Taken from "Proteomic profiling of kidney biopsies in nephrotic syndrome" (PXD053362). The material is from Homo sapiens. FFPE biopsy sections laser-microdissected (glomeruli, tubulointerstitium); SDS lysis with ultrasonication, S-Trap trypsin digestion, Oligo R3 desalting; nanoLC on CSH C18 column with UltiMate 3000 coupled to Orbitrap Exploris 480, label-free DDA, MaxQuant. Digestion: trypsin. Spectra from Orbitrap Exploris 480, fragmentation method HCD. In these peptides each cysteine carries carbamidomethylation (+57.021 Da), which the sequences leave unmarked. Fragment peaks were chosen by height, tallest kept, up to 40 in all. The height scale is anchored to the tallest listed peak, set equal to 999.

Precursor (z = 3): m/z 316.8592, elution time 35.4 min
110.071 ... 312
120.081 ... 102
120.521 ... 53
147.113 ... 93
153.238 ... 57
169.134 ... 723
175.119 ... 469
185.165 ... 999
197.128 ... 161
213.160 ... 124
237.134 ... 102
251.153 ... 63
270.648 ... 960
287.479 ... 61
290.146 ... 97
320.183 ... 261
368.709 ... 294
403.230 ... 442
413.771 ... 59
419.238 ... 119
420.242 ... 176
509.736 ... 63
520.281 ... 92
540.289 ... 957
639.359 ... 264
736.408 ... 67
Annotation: y1 +R at 175.119, y2 +D at 290.146, y3 +L at 403.230, y4 +H at 540.289, y4++ at 270.648, y5 +V at 639.359, y5++ at 320.183, y6 +P at 736.408, y6++ at 368.709, b2 +LV at 213.160, a2 at 185.165, internal VP-CO at 169.134, internal VP at 197.128, internal VH at 237.134, immonium H at 110.071
Candidates, best first:
#1 LVPVHLDR	confident, 99%
Mass error: +0.5 ppm
Bond coverage: 6 of 7
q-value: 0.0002
Protein's organism: Homo sapiens
Cleavage: one end was not made by the enzyme